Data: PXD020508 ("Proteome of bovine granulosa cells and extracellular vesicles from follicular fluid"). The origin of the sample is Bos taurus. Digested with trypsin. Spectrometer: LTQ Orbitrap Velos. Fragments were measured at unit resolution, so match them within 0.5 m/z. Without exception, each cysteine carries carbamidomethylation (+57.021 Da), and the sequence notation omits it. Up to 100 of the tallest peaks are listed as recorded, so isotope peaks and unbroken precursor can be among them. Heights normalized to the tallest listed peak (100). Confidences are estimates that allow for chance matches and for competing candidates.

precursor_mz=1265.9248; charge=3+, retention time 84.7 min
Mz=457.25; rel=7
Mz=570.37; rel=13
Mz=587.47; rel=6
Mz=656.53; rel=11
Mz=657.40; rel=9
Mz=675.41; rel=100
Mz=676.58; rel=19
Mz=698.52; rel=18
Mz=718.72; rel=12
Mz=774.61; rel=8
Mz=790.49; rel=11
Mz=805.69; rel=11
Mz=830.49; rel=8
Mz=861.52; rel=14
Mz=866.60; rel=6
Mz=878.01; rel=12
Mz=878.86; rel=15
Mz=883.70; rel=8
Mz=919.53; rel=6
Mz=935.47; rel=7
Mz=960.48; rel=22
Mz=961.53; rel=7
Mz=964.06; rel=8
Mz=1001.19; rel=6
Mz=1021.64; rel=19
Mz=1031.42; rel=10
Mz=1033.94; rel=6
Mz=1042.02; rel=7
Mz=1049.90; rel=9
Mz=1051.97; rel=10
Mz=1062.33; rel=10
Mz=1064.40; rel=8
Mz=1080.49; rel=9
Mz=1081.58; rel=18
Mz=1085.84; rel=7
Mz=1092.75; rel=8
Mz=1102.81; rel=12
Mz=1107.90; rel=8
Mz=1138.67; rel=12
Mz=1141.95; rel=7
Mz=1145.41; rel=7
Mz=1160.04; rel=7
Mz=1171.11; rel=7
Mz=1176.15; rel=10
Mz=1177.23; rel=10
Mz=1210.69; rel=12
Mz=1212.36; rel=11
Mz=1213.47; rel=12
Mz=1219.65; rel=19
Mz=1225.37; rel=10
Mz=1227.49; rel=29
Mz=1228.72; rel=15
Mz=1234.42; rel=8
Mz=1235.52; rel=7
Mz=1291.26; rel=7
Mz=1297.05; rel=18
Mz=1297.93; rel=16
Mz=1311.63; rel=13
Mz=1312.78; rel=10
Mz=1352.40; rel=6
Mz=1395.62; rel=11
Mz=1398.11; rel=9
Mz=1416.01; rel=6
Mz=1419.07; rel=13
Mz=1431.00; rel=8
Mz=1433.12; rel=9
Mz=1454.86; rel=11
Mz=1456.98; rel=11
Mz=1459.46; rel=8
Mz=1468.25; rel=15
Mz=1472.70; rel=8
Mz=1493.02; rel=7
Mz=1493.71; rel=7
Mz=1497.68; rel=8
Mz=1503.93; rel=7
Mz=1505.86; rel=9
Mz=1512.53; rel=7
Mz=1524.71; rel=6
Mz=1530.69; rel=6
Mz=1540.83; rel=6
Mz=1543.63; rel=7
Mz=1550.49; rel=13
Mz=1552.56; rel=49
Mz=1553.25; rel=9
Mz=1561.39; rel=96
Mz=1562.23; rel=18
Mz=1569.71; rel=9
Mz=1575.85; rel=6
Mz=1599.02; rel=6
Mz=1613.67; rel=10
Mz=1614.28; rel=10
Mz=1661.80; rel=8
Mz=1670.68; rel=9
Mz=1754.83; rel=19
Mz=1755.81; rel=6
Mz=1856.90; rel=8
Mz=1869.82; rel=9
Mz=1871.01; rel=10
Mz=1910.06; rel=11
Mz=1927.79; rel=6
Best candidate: DFGHIQYVAAYRVAYGDDGVTWTEYKDPGASESK
Reliability: 99%
Precursor error: +1.0 ppm | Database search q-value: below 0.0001 | Source protein: Lactadherin (MFGE8, Q95114) | Protein positions: 349-382 | Order not fixed by the main ion series: D1-H4, A10-V13, A14-D17, D18-T21, Y25-K26, P28-K34
Marked peaks:
457.25	b4
570.37	b5
656.53	y12²⁺ or y18-H2O³⁺
675.41	y7
676.58	y7 M+1
698.52	b6
790.49	y8
861.52	b7
878.01	b15²⁺ or y16²⁺
935.47	y17²⁺
960.48	b8
961.53	b8 M+1
964.06	b17²⁺
1021.64	y19²⁺ or b18²⁺
1031.42	b9
1081.58	y10
1102.81	b10 or y20²⁺
1138.67	y21²⁺
1210.69	y11
1311.63	y12
1312.78	y12 M+1
1419.07	y26²⁺
1459.46	y27-H2O²⁺
1468.25	y27²⁺
1497.68	y13
1540.83	y28-H2O²⁺
1552.56	b27-H2O²⁺
1561.39	b27²⁺
1613.67	y29²⁺
1670.68	y30²⁺
1754.83	y16 or b15
1869.82	y17
1871.01	y17 M+1